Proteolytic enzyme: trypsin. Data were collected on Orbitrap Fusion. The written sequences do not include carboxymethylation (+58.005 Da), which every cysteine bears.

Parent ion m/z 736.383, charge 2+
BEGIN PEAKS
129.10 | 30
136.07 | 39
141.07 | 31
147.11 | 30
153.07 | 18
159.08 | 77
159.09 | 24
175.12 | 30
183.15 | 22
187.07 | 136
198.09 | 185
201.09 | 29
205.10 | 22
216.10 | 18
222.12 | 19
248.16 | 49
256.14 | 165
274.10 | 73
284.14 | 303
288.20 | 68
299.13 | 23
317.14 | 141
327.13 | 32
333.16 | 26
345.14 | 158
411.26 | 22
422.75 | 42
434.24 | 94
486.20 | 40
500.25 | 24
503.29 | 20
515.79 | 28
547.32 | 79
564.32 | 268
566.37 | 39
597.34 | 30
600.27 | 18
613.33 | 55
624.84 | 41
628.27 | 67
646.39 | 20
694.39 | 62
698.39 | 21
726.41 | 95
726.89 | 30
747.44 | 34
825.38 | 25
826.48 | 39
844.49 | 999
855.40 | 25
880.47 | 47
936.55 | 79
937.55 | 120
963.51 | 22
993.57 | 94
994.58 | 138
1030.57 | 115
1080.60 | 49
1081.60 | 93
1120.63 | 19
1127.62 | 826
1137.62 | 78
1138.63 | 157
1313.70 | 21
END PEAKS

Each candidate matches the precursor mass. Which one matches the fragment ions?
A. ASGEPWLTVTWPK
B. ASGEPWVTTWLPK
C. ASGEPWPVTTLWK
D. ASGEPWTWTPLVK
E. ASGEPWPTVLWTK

Candidate E. Counting the matched b and y ions gives 12 for A, 12 for B, 14 for C, 12 for D and 16 for E.

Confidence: 0.99
Annotation: 147.11 (y(1)), 248.16 (y(2)), 434.24 (y(3)), 547.32 (y(4)), 646.39 (y(5)), 747.44 (y(6)), 844.49 (y(7)), 422.75 (y(7)²⁺), 1030.57 (y(8)), 515.79 (y(8)²⁺), 1127.62 (y(9)), 564.32 (y(9)²⁺), 159.08 (b(2)), 216.10 (b(3)), 345.14 (b(4)), 628.27 (b(6)), 129.10 (y(1)-H2O), 826.48 (y(7)-H2O), 141.07 (b(2)-H2O), 198.09 (b(3)-H2O), 327.13 (b(4)-H2O), 317.14 (a(4)), 600.27 (a(6)), 187.07 (GE internal), 256.14 (PW-CO internal), 274.10 (SGE internal), 284.14 (PW internal), 411.26 (PTVL internal), 597.34 (PTVLW internal), 694.39 (PWPTVL internal), 698.39 (PTVLWT internal), 159.09 (immonium W)